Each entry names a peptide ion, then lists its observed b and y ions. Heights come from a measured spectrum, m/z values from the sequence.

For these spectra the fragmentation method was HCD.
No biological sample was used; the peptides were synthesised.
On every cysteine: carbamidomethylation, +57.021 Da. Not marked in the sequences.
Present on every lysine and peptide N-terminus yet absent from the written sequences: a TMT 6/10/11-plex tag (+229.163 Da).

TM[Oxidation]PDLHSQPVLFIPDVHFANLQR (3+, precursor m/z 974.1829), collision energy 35
175.12 ... 10 <y(1)>
303.18 ... 3 <y(2)>
331.22 ... 7 <b(1)>
416.26 ... 4 <y(3)>
443.24 ... 3 <y(7)++>
470.74 ... 22 <b(6)++>
478.25 ... 8 <b(2)>
514.26 ... 14 <b(7)++>
530.30 ... 3 <y(4)>
578.29 ... 45 <b(8)++>
598.81 ... 8 <y(10)++>
601.34 ... 12 <y(5)>
626.81 ... 16 <b(9)++>
676.35 ... 29 <b(10)++>
690.33 ... 31 <b(4)>
732.89 ... 12 <b(11)++>
748.41 ... 14 <y(6)>
803.42 ... 27 <b(5)>
806.42 ... 4 <b(12)++>
885.47 ... 11 <y(7)>
940.48 ... 10 <b(6)>
984.54 ... 49 <y(8)>
1027.51 ... 3 <b(7)>
1099.56 ... 7 <y(9)>
1155.57 ... 11 <b(8)>
1196.62 ... 100 <y(10)>
1309.70 ... 19 <y(11)>
1456.77 ... 19 <y(12)>
1569.85 ... 13 <y(13)>
1765.97 ... 16 <y(15)>

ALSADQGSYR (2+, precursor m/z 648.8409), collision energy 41
175.12 ... 46 <y(1)>
301.21 ... 51 <b(1)>
338.18 ... 9 <y(2)>
414.29 ... 28 <b(2)>
425.21 ... 4 <y(3)>
482.24 ... 9 <y(4)>
501.32 ... 27 <b(3)>
572.36 ... 23 <b(4)>
610.29 ... 100 <y(5)>
687.39 ... 67 <b(5)>
725.32 ... 6 <y(6)>
796.36 ... 6 <y(7)>
815.45 ... 9 <b(6)>
872.47 ... 11 <b(7)>
883.39 ... 15 <y(8)>
959.50 ... 8 <b(8)>
996.47 ... 13 <y(9)>

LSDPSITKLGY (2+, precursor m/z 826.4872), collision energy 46
343.25 ... 25 <b(1)>
430.29 ... 19 <b(2)>
545.31 ... 100 <b(3)>
642.37 ... 4 <b(4)>
709.44 ... 6 <y(4)>
729.40 ... 15 <b(5)>
810.49 ... 7 <y(5)>
842.48 ... 4 <b(6)>
923.58 ... 2 <y(6)>
943.53 ... 3 <b(7)>
1010.61 ... 2 <y(7)>
1107.66 ... 7 <y(8)>

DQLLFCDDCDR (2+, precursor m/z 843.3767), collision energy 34
175.12 ... 79 <y(1)>
290.15 ... 7 <y(2)>
345.20 ... 71 <b(1)>
450.18 ... 100 <y(3)>
473.26 ... 67 <b(2)>
565.20 ... 80 <y(4)>
586.34 ... 74 <b(3)>
680.23 ... 11 <y(5)>
699.42 ... 74 <b(4)>
840.26 ... 14 <y(6)>
846.49 ... 38 <b(5)>
987.33 ... 26 <y(7)>
1006.52 ... 8 <b(6)>
1100.41 ... 21 <y(8)>
1121.55 ... 25 <b(7)>
1213.50 ... 15 <y(9)>
1236.58 ... 26 <b(8)>
1341.56 ... 15 <y(10)>
1511.63 ... 9 <b(10)>

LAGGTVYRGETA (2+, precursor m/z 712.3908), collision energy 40
191.10 ... 24 <y(2)>
343.25 ... 81 <b(1)>
414.29 ... 34 <b(2)>
471.31 ... 14 <b(3)>
524.31 ... 19 <b(8)++>
528.33 ... 24 <b(4)>
533.27 ... 10 <y(5)>
552.82 ... 5 <b(9)++>
617.34 ... 13 <b(10)++>
629.38 ... 100 <b(5)>
667.87 ... 4 <b(11)++>
696.33 ... 9 <y(6)>
728.45 ... 71 <b(6)>
795.40 ... 11 <y(7)>
891.51 ... 25 <b(7)>
896.45 ... 6 <y(8)>
1010.49 ... 40 <y(10)>
1081.53 ... 55 <y(11)>

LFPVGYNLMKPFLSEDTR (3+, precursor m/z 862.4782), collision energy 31
175.12 ... 5 <y(1)>
276.17 ... 100 <y(2)>
343.25 ... 21 <b(1)>
391.19 ... 4 <y(3)>
490.32 ... 30 <b(2)>
587.38 ... 1 <b(3)>
607.27 ... 2 <y(5)>
661.37 ... 4 <y(9)++>
686.44 ... 6 <b(4)>
720.35 ... 1 <y(6)>
726.89 ... 4 <y(10)++>
743.47 ... 4 <b(5)>
783.43 ... 3 <y(11)++>
811.48 ... 42 <b(10)++>
840.45 ... 4 <y(12)++>
867.42 ... 1 <y(7)>
906.53 ... 3 <b(6)>
921.98 ... 2 <y(13)++>
933.54 ... 3 <b(12)++>
950.50 ... 5 <y(14)++>
964.47 ... 20 <y(8)>
990.08 ... 5 <b(13)++>
1000.03 ... 1 <y(15)++>
1020.57 ... 4 <b(7)>
1048.56 ... 28 <y(16)++>
1098.12 ... 4 <b(15)++>
1122.09 ... 16 <y(17)++>
1133.66 ... 4 <b(8)>
1155.63 ... 65 <b(16)++>
1206.16 ... 3 <b(17)++>
1264.70 ... 2 <b(9)>
1321.73 ... 3 <y(9)>
1452.77 ... 2 <y(10)>

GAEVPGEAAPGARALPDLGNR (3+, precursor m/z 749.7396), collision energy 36
175.12 ... 16 <y(1)>
287.19 ... 3 <b(1)>
289.16 ... 1 <y(2)>
346.18 ... 2 <y(3)>
358.23 ... 6 <b(2)>
459.27 ... 100 <y(4)>
487.27 ... 37 <b(3)>
574.29 ... 2 <y(5)>
586.34 ... 52 <b(4)>
618.84 ... 6 <y(12)++>
671.35 ... 11 <y(6)>
683.39 ... 3 <b(5)>
689.88 ... 26 <y(14)++>
696.88 ... 7 <b(13)++>
732.39 ... 3 <b(14)++>
782.91 ... 2 <y(16)++>
784.43 ... 4 <y(7)>
788.94 ... 8 <b(15)++>
831.44 ... 26 <y(17)++>
837.46 ... 1 <b(16)++>
855.47 ... 9 <y(8)>
869.46 ... 14 <b(7)>
880.97 ... 13 <y(18)++>
894.98 ... 86 <b(17)++>
940.49 ... 9 <b(8)>
945.50 ... 5 <y(19)++>
951.52 ... 2 <b(18)++>
980.03 ... 4 <b(19)++>
981.01 ... 7 <y(20)++>
1011.53 ... 18 <b(9)>
1037.05 ... 10 <b(20)++>
1236.68 ... 2 <y(12)>

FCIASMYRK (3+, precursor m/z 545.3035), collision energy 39
266.69 ... 6 <y(2)++>
348.22 ... 4 <y(3)++>
376.28 ... 100 <y(1)>
377.24 ... 19 <b(1)>
413.74 ... 6 <y(4)++>
457.26 ... 7 <y(5)++>
492.78 ... 8 <y(6)++>
537.27 ... 68 <b(2)>
549.32 ... 13 <y(7)++>
629.34 ... 58 <y(8)++>
650.35 ... 47 <b(3)>
721.39 ... 40 <b(4)>
808.42 ... 52 <b(5)>
826.48 ... 5 <y(4)>
913.51 ... 6 <y(5)>
939.46 ... 14 <b(6)>
984.55 ... 12 <y(6)>
1102.53 ... 10 <b(7)>

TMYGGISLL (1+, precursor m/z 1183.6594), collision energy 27
331.22 ... 20 <b(1)>
462.26 ... 39 <b(2)>
625.32 ... 55 <b(3)>
682.34 ... 26 <b(4)>
722.41 ... 3 <y(7)>
739.36 ... 41 <b(5)>
852.45 ... 100 <b(6)>
853.45 ... 3 <y(8)>
939.48 ... 67 <b(7)>
1052.56 ... 65 <b(8)>